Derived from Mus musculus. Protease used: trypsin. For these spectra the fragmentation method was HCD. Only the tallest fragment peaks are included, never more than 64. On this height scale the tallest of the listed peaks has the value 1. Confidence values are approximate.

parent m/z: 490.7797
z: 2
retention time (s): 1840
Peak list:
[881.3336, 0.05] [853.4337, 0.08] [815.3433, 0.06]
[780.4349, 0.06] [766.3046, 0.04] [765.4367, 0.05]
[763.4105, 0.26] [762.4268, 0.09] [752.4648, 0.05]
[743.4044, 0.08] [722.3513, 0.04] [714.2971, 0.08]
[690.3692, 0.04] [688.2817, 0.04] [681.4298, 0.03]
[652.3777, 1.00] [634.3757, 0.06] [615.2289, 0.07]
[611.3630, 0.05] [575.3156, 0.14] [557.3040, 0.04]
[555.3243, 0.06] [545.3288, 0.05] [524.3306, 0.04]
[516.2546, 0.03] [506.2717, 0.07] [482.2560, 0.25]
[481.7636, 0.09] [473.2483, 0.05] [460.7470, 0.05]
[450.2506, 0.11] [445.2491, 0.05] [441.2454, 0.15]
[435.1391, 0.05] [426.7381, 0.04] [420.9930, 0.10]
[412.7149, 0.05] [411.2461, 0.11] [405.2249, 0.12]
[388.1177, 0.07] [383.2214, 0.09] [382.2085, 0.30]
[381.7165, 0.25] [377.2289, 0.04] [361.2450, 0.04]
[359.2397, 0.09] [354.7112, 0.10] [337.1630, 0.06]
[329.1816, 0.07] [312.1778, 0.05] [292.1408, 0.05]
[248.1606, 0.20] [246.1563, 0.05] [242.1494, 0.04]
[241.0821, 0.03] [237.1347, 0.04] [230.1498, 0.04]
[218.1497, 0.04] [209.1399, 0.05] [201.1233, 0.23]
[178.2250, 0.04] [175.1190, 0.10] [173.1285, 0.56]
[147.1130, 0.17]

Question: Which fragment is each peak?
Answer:
147.1130 y1 +K
248.1606 y2 +T
361.2450 y3 +L
555.3243 y5 +GH
652.3777 y6 +P
780.4349 y7 +Q
201.1233 b2 +SL
329.1816 b3 +Q
230.1498 y2-H2O
762.4268 y7-H2O
763.4105 y7-NH3
381.7165 y7-H2O++
382.2085 y7-NH3++
173.1285 a2
242.1494 int. LQ
292.1408 int. PGH
405.2249 int. PGHL
506.2717 int. PGHLT

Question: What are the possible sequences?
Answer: SLQPGHLTK (99%)

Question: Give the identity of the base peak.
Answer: The peak at m/z 652.3777 is assigned to y6, which represents the last 6 residues (PGHLTK), charge 1+.